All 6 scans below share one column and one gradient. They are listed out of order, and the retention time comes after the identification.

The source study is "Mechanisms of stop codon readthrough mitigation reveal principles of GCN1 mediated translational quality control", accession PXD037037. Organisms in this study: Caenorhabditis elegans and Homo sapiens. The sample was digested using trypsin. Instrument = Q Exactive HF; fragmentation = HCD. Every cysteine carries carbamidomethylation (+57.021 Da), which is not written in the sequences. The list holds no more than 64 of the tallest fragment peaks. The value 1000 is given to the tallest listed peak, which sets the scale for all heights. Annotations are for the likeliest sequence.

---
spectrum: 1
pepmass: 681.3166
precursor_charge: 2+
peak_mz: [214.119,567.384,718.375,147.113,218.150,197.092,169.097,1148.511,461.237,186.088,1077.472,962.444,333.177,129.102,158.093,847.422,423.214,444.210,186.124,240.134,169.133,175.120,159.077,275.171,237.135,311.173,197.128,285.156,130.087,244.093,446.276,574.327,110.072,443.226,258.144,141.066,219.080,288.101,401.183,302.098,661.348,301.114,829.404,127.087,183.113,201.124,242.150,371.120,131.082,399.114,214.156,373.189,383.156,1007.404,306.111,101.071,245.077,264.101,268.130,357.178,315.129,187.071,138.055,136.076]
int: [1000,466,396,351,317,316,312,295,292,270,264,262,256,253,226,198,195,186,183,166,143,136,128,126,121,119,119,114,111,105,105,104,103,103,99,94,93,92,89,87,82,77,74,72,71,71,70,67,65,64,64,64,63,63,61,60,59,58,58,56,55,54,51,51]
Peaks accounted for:
147.11	y1
218.15	y2
333.18	y3
461.24	y4
574.33	y5
661.35	y6
718.38	y7
847.42	y8
962.44	y9
1077.47	y10
1148.51	y11
214.12	b2
285.16	b3
129.10	y1-H2O
130.09	y1-NH3
201.12	y2-NH3
443.23	y4-H2O
444.21	y4-NH3
829.40	y8-H2O
197.09	b2-NH3
268.13	b3-NH3
383.16	b4-NH3
186.12	a2
158.09	internal NA-CO
159.08	internal AD-CO
186.09	internal NA
187.07	internal AD
214.16	internal IQ-CO
240.13	internal GSI-H2O
242.15	internal IQ
244.09	internal QD
245.08	internal DE
258.14	internal GSI
301.11	internal NAD
302.10	internal ADD
315.13	internal QDA
357.18	internal IQD
101.07	imm Q
Sequence: VNADDEGSIQDAK [0.99]
RT: 34.2 min

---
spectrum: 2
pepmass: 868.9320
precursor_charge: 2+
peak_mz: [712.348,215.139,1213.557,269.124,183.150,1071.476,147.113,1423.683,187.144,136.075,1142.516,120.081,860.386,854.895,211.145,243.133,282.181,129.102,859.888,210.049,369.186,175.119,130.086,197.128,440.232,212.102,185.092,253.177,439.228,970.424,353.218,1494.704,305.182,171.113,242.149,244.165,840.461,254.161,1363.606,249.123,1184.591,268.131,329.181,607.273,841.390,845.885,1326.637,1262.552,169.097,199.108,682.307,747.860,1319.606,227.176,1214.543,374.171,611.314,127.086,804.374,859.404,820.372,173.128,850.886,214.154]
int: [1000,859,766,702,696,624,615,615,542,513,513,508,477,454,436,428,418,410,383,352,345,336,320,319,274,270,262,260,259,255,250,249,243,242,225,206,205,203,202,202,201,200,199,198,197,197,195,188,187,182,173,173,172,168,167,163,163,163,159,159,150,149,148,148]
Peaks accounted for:
147.11	y1
712.35	y5
841.39	y6
970.42	y7
1071.48	y8
1142.52	y9
1213.56	y10
607.27	y10^2
1326.64	y11
1423.68	y12
1494.70	y13
747.86	y13^2
243.13	b2
1319.61	b12
129.10	y1-H2O
130.09	y1-NH3
215.14	a2
282.18	internal IAP
353.22	internal APLA
136.08	imm Y
Sequence: EIAPLAATEEMYRDK [0.99]
RT: 106.4 min

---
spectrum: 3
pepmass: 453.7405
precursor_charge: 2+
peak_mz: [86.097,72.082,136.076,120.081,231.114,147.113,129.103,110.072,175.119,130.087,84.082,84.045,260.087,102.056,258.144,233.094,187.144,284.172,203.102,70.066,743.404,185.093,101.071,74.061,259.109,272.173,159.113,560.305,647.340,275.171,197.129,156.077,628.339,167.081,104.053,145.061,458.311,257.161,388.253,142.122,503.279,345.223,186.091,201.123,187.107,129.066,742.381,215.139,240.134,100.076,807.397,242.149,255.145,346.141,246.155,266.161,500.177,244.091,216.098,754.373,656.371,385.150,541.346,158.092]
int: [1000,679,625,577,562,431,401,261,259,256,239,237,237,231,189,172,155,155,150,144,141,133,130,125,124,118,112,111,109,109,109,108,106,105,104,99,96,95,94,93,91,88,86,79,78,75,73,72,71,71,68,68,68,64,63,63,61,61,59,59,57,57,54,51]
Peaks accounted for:
175.12	y1
246.16	y2
345.22	y3
458.31	y4
807.40	y7
187.11	b2
158.09	y1-NH3
541.35	y5-CH4SO
656.37	y6-CH4SO
743.40	y7-CH4SO
159.11	a2
72.08	imm V
86.10	imm L/I
104.05	imm M
Sequence: VSDM(ox)IVAR [0.99]
RT: 38.2 min

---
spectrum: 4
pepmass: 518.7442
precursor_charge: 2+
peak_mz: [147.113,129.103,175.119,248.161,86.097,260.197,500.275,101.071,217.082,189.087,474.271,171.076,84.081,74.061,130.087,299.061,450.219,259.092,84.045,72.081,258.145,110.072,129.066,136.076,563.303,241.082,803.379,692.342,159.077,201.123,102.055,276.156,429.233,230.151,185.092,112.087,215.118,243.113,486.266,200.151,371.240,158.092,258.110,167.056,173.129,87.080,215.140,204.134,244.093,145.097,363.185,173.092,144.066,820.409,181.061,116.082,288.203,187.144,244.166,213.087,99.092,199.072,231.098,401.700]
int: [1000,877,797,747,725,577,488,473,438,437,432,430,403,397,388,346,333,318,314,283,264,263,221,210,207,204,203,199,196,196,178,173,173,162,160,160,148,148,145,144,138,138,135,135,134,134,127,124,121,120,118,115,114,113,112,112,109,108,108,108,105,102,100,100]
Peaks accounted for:
147.11	y1
248.16	y2
363.19	y3
450.22	y4
563.30	y5
692.34	y6
820.41	y7
217.08	b2
129.10	y1-H2O
130.09	y1-NH3
230.15	y2-H2O
803.38	y7-NH3
401.70	y7-H2O^2
199.07	b2-H2O
74.06	a1
189.09	a2
84.05	imm E-H2O
84.08	imm K-NH3
86.10	imm L/I
101.07	imm Q
102.06	imm E
Sequence: TDQELSDTK [0.99]
RT: 16.7 min

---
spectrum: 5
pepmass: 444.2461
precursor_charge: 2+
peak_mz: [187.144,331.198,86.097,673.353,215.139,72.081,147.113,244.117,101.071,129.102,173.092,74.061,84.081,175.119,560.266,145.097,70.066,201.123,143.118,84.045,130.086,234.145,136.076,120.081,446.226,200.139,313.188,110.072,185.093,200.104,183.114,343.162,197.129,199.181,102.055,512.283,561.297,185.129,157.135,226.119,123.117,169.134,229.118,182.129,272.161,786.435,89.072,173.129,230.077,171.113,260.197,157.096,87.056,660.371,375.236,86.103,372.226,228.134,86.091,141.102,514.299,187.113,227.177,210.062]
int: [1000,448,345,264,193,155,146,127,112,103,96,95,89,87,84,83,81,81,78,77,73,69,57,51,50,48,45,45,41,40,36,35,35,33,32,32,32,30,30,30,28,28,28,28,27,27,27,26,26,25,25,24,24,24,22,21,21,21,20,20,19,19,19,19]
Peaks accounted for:
147.11	y1
234.15	y2
331.20	y3
446.23	y4
560.27	y5
673.35	y6
786.44	y7
215.14	b2
129.10	y1-H2O
130.09	y1-NH3
313.19	y3-H2O
197.13	b2-H2O
74.06	a1
187.14	a2
157.10	internal PS-CO
185.09	internal PS
199.18	internal LL-CO
200.14	internal LN-CO
227.18	internal LL
228.13	internal LN
230.08	internal ND
343.16	internal LND
70.07	imm P
84.08	imm K-NH3
86.10	imm L/I
87.06	imm N
Sequence: TLLNDPSK [0.99]
RT: 40.1 min

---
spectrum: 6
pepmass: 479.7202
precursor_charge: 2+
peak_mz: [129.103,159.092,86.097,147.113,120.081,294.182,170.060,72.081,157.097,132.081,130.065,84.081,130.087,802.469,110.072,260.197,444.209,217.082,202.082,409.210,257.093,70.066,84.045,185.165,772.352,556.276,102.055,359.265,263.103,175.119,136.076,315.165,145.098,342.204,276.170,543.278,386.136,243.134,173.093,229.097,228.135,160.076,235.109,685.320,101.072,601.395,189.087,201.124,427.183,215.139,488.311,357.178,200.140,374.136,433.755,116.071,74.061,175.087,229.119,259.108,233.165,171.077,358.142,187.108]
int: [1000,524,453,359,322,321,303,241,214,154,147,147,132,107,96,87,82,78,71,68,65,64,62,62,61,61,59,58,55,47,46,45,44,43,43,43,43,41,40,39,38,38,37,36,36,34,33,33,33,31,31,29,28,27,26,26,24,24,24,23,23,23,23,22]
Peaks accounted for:
147.11	y1
294.18	y2
409.21	y3
556.28	y4
685.32	y5
772.35	y6
129.10	y1-H2O
130.09	y1-NH3
276.17	y2-H2O
84.05	imm E-H2O
84.08	imm K-NH3
102.06	imm E
120.08	imm F
159.09	imm W
Sequence: WSEFDFK [0.99]
RT: 100.0 min